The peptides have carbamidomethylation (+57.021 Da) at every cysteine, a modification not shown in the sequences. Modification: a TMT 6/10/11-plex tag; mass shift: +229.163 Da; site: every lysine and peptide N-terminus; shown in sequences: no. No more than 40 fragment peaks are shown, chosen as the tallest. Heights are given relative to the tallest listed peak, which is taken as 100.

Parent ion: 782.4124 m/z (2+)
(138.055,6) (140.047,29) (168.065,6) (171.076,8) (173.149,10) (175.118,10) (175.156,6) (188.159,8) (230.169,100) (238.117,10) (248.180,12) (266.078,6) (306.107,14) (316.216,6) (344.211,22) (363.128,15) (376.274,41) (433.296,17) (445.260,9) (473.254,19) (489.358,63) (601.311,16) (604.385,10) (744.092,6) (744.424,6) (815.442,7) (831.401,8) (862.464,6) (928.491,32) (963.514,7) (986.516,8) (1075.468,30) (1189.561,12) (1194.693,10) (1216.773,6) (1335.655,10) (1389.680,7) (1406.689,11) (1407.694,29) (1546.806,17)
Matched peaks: {"y1": 376.274, "y2": 489.358, "y3": 604.385, "y5": 862.464, "y6": 963.514, "b1": 344.211, "b2": 473.254, "b3": 601.311, "b5": 831.401, "b7": 1075.468, "a1": 316.216, "a2": 445.260, "intact tag": 230.169}
Leading candidate: NEQTEEDIK (very likely, 90%)
Mods: only the fixed ones
Formula: C60[13C]8H112N14[15N]2O25
Theoretical neutral mass: 1562.8194 Da
Mass error: -5.8 ppm
Bond coverage: 8 of 8
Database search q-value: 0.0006
Source protein: RRM domain-containing protein (NEMVEDRAFT_v1g101837, A7S2H6)
Species: Nematostella vectensis
Order not shown by the fragments: none

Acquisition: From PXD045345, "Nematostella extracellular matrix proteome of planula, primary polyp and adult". Sample organism: Nematostella vectensis. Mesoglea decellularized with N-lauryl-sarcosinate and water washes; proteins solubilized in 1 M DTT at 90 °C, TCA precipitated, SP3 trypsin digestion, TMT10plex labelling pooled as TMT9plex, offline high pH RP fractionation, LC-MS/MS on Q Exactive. Sample conditions: material: decellularized mesoglea (extracellular matrix). Proteins were proteolysed with trypsin. The peptides were measured on Q Exactive.